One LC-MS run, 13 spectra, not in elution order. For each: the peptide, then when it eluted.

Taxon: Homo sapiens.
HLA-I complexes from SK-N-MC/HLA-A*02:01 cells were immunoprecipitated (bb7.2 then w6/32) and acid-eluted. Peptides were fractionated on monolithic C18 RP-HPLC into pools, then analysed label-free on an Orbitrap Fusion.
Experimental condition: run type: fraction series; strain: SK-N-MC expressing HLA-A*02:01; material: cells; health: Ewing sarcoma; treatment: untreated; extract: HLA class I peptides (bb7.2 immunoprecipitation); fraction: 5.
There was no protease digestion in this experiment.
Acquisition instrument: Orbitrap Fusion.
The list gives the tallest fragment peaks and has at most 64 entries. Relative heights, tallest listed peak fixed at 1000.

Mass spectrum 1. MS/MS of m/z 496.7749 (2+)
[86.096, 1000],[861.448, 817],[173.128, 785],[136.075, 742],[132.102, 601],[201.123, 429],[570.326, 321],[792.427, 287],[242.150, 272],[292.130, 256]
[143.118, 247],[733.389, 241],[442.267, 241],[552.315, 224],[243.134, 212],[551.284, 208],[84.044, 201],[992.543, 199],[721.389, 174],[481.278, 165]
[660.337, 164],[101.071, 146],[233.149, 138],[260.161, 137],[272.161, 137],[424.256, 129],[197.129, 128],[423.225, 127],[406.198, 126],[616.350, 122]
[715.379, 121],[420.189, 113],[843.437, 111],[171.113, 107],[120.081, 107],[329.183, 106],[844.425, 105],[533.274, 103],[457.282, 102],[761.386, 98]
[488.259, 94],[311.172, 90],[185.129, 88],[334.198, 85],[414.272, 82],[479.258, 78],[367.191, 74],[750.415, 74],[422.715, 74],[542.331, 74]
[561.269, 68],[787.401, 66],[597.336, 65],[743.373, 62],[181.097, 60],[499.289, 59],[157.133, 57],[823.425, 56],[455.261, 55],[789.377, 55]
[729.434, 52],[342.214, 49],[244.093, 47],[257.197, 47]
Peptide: SLAGLGAYQL (high, 99%)
Peak identities: 84.04 [Q-NH3 immonium], 86.10 [L/I immonium], 101.07 [Q immonium], 132.10 [y1], 136.08 [Y immonium], 157.13 [internal LA-CO], 173.13 [a2], 185.13 [internal LA], 201.12 [b2], 242.15 [y2-H2O], 243.13 [y2-NH3], 260.16 [y2], 272.16 [b3], 292.13 [internal YQ], 311.17 [b4-H2O], 329.18 [b4], 406.20 [y3-NH3], 414.27 [a5], 420.19 [internal GAYQ], 423.23 [y3], 424.26 [b5-H2O], 442.27 [b5], 481.28 [b6-H2O], 488.26 [p-NH3(2+)], 499.29 [b6], 542.33 [a7], 551.28 [y5], 552.32 [b7-H2O], 570.33 [b7], 715.38 [b8-H2O], 721.39 [y7], 733.39 [b8], 792.43 [y8], 843.44 [b9-H2O], 844.43 [b9-NH3], 861.45 [b9], 992.54 [p]
Probably mixed in: GLGGEFVTTI (2+, m/z 497.27): 171.11 [b2], 233.15 [y2], 334.20 [y3], 561.27 [b6], 660.34 [b7], 761.39 [b8], 823.43 [y8]
RT (min): 86.7

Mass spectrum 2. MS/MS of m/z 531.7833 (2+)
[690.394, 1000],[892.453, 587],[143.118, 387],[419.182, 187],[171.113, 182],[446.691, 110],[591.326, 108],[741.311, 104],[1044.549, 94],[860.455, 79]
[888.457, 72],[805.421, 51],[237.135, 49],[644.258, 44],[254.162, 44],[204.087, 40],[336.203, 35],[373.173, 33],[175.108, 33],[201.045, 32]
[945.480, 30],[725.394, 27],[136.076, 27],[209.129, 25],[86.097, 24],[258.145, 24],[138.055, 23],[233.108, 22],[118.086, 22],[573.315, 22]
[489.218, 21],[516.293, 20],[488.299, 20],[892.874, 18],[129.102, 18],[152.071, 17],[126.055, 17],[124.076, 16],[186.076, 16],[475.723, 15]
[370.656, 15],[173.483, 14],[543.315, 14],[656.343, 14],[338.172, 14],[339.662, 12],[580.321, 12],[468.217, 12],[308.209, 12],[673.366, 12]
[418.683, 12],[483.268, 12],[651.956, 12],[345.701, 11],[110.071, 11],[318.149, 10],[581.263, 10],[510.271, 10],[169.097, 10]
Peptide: AVSDPRVYGV (high, 99%)
Peak identities: 118.09 [y1], 136.08 [Y immonium], 143.12 [a2], 171.11 [b2], 175.11 [y2], 254.16 [internal PR], 258.15 [b3], 338.17 [y3], 345.70 [y6(2+)], 373.17 [b4], 516.29 [internal PRVY], 573.32 [internal PRVYG], 673.37 [y6-NH3], 690.39 [y6], 725.39 [b7], 805.42 [y7], 888.46 [b8], 892.45 [y8], 945.48 [b9]
RT (min): 49.3

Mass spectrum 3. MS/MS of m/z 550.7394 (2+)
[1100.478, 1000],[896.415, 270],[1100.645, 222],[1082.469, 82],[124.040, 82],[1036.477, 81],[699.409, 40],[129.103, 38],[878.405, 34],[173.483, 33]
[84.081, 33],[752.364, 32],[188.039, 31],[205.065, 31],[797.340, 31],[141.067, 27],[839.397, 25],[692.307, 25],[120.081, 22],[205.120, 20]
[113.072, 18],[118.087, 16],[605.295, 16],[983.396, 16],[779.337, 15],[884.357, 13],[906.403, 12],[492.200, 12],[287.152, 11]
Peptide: GM(ox)GSFREDSV (high, 99%)
Peak identities: 118.09 [y1], 120.08 [F immonium], 141.07 [b2-CH4SO], 205.07 [b2], 205.12 [y2], 492.20 [b9(2+)], 605.30 [y5], 752.36 [y6], 839.40 [y7], 878.41 [y8-H2O], 896.42 [y8], 983.40 [b9], 1100.48 [p]
RT (min): 32.5

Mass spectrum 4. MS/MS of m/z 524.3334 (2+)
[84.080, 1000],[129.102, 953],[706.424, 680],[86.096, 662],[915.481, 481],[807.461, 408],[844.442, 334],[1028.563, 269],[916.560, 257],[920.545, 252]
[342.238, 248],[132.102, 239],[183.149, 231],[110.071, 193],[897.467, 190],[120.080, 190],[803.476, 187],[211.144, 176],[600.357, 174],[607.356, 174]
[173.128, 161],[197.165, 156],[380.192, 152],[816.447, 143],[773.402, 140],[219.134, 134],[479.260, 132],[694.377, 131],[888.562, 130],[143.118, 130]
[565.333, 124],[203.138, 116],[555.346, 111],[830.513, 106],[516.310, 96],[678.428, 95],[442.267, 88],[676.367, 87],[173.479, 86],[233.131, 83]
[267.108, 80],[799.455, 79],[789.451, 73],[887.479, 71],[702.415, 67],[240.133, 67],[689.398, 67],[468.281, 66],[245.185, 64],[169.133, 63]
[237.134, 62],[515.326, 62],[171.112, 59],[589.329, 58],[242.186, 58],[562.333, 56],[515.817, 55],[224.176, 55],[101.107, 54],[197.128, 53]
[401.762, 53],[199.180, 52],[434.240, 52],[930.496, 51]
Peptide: KVLEHVPLL (fairly high, 95%)
Peak identities: 84.08 [K-NH3 immonium], 86.10 [L/I immonium], 101.11 [a1], 110.07 [H immonium], 132.10 [y1], 211.14 [b2-NH3], 245.19 [y2], 342.24 [y3], 380.19 [internal LEH], 479.26 [internal VLEH], 515.33 [p-H2O(2+)], 515.82 [p-NH3(2+)], 607.36 [b5], 678.43 [a6], 689.40 [b6-NH3], 706.42 [b6], 803.48 [b7], 888.56 [a8], 916.56 [b8]
Probably mixed in: KLLEKAFSI (2+, m/z 524.82): 219.13 [y2], 242.19 [b2], 565.33 [y5], 694.38 [y6], 807.46 [y7], 830.51 [b7], 920.55 [y8]
RT (min): 63.0

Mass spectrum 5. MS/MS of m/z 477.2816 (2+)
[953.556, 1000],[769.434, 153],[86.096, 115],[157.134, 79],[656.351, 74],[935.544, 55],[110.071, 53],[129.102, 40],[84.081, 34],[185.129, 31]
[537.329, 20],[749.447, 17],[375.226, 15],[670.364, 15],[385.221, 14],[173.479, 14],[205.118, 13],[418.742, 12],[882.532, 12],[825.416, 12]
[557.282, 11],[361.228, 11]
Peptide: ALLGRTHSV (high, 99%)
Peak identities: 86.10 [L/I immonium], 110.07 [H immonium], 157.13 [a2], 185.13 [b2], 205.12 [y2], 375.23 [b7(2+)], 385.22 [y7(2+)], 418.74 [b8(2+)], 656.35 [y6], 749.45 [b7], 769.43 [y7], 953.56 [p]
RT (min): 32.3

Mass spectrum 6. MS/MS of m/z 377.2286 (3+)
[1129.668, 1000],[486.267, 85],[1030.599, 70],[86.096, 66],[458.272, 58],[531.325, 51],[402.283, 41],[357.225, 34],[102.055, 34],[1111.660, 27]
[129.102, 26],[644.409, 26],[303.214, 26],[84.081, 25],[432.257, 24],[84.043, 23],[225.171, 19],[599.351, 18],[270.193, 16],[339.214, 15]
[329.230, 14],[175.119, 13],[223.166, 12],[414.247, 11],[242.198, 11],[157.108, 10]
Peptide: RLSELEKRV (high, 99%)
Peak identities: 84.08 [K-NH3 immonium], 86.10 [L/I immonium], 102.06 [E immonium], 242.20 [a2], 270.19 [b2], 329.23 [a3], 339.21 [b3-H2O], 357.23 [b3], 402.28 [y3], 414.25 [internal EKR], 458.27 [a4], 486.27 [b4], 531.33 [y4], 599.35 [b5], 644.41 [y5], 1129.67 [p]
RT (min): 33.8

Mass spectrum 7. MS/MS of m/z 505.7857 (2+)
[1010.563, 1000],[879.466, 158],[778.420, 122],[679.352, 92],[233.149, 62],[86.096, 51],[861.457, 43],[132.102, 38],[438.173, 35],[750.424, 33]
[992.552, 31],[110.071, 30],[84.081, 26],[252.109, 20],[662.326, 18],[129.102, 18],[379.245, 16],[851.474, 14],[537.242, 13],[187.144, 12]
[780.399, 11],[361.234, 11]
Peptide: KIHNADVTL (high, 99%)
Peak identities: 84.08 [K-NH3 immonium], 86.10 [L/I immonium], 110.07 [H immonium], 132.10 [y1], 233.15 [y2], 361.23 [b3-H2O], 379.25 [b3], 438.17 [internal HNAD], 662.33 [b6-NH3], 679.35 [b6], 750.42 [a7], 778.42 [b7], 851.47 [a8], 861.46 [b8-H2O], 879.47 [b8], 1010.56 [p]
RT (min): 33.4

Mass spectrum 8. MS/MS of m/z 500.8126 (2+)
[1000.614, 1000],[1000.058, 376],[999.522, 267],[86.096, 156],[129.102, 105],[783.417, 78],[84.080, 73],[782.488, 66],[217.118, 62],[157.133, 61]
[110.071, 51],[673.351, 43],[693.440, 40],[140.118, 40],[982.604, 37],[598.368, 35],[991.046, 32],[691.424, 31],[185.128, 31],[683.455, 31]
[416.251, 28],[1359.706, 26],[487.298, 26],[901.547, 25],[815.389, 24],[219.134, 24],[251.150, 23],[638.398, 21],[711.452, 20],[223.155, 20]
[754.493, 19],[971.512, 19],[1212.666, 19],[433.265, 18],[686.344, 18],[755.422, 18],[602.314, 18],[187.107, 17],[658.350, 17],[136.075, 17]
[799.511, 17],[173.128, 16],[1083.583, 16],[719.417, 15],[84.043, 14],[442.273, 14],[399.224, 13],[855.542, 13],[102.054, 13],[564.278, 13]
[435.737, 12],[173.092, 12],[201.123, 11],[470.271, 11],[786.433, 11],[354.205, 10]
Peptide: ALREKLATV (high, 99%)
Peak identities: 84.04 [E-H2O immonium], 84.08 [K-NH3 immonium], 86.10 [L/I immonium], 102.05 [E immonium], 157.13 [a2], 185.13 [b2], 201.12 [y2-H2O], 219.13 [y2], 433.27 [b8-H2O(2+)], 442.27 [b8(2+)], 470.27 [b4], 598.37 [b5], 683.46 [a6], 693.44 [b6-H2O], 711.45 [b6], 754.49 [a7], 782.49 [b7], 1000.61 [p]
RT (min): 36.9

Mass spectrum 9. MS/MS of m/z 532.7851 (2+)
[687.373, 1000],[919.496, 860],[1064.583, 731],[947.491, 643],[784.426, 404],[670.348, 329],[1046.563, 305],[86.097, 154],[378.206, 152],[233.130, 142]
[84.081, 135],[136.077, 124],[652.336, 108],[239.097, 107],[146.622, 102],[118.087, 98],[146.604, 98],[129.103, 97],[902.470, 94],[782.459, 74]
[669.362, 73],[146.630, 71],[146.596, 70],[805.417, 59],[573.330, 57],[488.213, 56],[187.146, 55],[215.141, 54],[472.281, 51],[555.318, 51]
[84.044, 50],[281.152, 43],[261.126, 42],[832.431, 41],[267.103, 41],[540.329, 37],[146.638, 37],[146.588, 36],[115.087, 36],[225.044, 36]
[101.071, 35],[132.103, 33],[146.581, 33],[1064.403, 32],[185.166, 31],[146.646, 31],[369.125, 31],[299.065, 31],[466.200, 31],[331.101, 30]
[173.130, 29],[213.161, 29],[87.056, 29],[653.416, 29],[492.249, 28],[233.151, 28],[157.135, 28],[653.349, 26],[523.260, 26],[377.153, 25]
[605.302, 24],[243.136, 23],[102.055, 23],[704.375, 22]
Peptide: KTLETNPYV (high, 99%)
Peak identities: 84.04 [E-H2O immonium], 84.08 [K-NH3 immonium], 86.10 [L/I immonium], 87.06 [N immonium], 102.06 [E immonium], 118.09 [y1], 136.08 [Y immonium], 187.15 [internal TL-CO], 215.14 [internal TL], 233.13 [internal PY-CO], 243.14 [internal LE], 261.13 [internal PY], 281.15 [y2], 378.21 [y3], 472.28 [b4], 492.25 [y4], 555.32 [b5-H2O], 573.33 [b5], 669.36 [b6-H2O], 670.35 [b6-NH3], 687.37 [b6], 784.43 [b7], 919.50 [a8], 947.49 [b8]
RT (min): 42.1

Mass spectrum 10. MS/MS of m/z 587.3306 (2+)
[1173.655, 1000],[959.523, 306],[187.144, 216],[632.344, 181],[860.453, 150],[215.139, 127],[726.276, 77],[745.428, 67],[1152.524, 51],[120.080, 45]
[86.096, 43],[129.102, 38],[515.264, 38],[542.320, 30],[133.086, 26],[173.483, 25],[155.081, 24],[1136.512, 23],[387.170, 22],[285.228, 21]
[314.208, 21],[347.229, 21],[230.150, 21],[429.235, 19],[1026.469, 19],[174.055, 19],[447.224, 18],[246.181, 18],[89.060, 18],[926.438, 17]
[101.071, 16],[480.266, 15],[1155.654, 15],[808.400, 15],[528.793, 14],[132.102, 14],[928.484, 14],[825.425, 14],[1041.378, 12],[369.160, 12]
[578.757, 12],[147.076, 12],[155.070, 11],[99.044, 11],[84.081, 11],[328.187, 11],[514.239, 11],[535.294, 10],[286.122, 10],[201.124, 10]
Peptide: TLVDLPGMTKV (high, 99%)
Peak identities: 84.08 [K-NH3 immonium], 86.10 [L/I immonium], 155.08 [internal PG], 187.14 [a2], 215.14 [b2], 230.15 [internal TK], 246.18 [y2], 286.12 [internal PGM], 314.21 [b3], 328.19 [internal LVD], 347.23 [y3], 387.17 [internal PGMT], 429.24 [b4], 480.27 [y9(2+)], 515.26 [internal PGMTK], 528.79 [b10(2+)], 535.29 [y5], 542.32 [b5], 632.34 [y6], 745.43 [y7], 860.45 [y8], 928.48 [b9], 959.52 [y9], 1173.66 [p]
RT (min): 75.2

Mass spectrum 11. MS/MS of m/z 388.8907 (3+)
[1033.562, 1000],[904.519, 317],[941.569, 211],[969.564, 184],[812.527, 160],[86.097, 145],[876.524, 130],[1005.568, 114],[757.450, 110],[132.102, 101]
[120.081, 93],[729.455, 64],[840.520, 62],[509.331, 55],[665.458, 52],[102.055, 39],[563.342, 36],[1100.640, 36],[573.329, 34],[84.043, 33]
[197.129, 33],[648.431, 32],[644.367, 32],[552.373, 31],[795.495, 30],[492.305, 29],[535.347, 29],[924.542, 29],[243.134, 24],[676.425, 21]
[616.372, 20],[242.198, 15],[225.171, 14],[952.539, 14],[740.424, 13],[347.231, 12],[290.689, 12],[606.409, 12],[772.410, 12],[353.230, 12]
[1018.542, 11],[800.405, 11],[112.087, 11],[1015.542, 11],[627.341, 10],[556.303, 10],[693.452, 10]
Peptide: RLM(ox)RAIFEI (high, 99%)
Peak identities: 84.04 [E-H2O immonium], 86.10 [L/I immonium], 102.06 [E immonium], 112.09 [R-NH3 immonium], 120.08 [F immonium], 132.10 [y1], 242.20 [a2], 243.13 [y2-H2O], 353.23 [b3-CH4SO], 509.33 [b4-CH4SO], 556.30 [b4-NH3], 573.33 [b4], 616.37 [a5], 627.34 [b5-NH3], 644.37 [b5], 693.45 [b6-CH4SO], 729.46 [a6], 740.42 [b6-NH3], 757.45 [b6], 840.52 [b7-CH4SO], 876.52 [a7], 904.52 [b7], 969.56 [b8-CH4SO], 1005.57 [a8], 1033.56 [b8]
RT (min): 65.5

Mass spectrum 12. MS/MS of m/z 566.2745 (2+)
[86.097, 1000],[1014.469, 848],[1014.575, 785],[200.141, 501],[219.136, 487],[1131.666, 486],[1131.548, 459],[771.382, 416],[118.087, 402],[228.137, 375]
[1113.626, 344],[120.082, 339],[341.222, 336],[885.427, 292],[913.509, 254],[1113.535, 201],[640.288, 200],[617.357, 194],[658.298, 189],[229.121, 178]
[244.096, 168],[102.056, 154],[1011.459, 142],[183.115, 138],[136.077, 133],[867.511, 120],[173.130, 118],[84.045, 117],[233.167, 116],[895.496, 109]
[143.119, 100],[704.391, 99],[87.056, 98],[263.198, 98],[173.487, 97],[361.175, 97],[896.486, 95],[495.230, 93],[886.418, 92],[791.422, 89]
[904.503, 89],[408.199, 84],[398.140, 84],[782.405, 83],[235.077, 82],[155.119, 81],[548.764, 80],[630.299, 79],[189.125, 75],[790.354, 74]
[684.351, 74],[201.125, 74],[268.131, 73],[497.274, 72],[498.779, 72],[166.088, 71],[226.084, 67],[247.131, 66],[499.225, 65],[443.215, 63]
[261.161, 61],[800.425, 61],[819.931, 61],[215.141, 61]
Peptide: FLM(ox)SYLNEV (high, 99%)
Peak identities: 84.05 [E-H2O immonium], 86.10 [L/I immonium], 87.06 [N immonium], 102.06 [E immonium], 118.09 [y1], 120.08 [F immonium], 136.08 [Y immonium], 229.12 [y2-H2O], 233.17 [a2], 247.13 [y2], 261.16 [b2], 361.18 [y3], 398.14 [internal M(ox)SY], 408.20 [b3], 495.23 [b4], 630.30 [a5], 640.29 [b5-H2O], 658.30 [b5], 771.38 [b6], 885.43 [b7], 1014.47 [b8], 1131.55 [p]
Probably mixed in: NLLSSPTSLTV (2+, m/z 566.32): 219.14 [y2], 228.14 [b2], 341.22 [b3], 617.36 [y6], 704.39 [y7], 791.42 [y8], 800.43 [b8], 904.50 [y9], 913.51 [b9]
RT (min): 85.4

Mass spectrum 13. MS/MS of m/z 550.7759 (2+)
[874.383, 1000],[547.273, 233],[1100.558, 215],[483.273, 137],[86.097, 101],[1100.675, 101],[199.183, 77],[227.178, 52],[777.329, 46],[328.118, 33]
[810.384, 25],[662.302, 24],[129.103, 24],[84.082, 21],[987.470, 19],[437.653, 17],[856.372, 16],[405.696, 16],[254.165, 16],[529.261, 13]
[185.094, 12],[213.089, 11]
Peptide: ILPDDPRQM(ox) (high, 99%)
Peak identities: 86.10 [L/I immonium], 185.09 [internal PD-CO], 199.18 [a2], 213.09 [internal PD], 227.18 [b2], 254.17 [internal PR], 328.12 [internal PDD], 483.27 [y4-CH4SO], 529.26 [y4-H2O], 547.27 [y4], 662.30 [y5], 777.33 [y6], 810.38 [y7-CH4SO], 856.37 [y7-H2O], 874.38 [y7], 987.47 [y8], 1100.56 [p]
RT (min): 36.6